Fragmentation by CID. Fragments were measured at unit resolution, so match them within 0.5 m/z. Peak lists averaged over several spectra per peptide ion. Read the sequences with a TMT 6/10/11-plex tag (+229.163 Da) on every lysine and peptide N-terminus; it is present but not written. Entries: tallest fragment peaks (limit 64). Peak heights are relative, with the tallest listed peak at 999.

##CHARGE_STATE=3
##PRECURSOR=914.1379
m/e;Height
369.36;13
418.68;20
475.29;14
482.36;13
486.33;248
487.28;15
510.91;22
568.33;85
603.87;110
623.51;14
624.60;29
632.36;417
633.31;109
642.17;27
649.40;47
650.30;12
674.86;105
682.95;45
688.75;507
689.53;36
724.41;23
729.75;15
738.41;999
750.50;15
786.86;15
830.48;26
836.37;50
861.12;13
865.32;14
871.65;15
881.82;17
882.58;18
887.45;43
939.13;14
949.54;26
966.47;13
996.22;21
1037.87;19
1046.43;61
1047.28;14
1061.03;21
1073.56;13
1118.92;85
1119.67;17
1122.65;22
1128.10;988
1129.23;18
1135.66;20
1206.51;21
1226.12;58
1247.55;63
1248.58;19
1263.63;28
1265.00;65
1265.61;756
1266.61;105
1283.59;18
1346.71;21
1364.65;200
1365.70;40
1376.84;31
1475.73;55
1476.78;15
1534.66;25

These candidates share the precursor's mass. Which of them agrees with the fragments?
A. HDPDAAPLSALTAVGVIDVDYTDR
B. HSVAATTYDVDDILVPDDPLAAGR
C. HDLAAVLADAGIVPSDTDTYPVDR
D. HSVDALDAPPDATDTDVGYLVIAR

Best fit: C
Ion matches (b and y): 7 for A, 4 for B, 37 for C and 5 for D.

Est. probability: 99%
Fragment matches: 486.33 -> y4, 649.40 -> y5, 1265.61 -> y11, 1364.65 -> y12, 682.95 -> y12++, 1534.66 -> y14, 836.37 -> b6, 510.91 -> b8++, 568.33 -> b9++, 603.87 -> b10++, 1263.63 -> b11, 1376.84 -> b12, 688.75 -> b12++, 738.41 -> b13++, 830.48 -> b15++, 996.22 -> b18++, 1128.10 -> b20++, 1226.12 -> b22++, 1247.55 -> y11-H2O, 1346.71 -> y12-H2O, 887.45 -> y17-H2O++, 1118.92 -> b20-H2O++, 632.36 -> b11++ or y5-NH3, 487.28 -> y4 13C, 650.30 -> y5 13C, 1248.58 -> y11-H2O 13C, 1266.61 -> y11 13C, 1365.70 -> y12 13C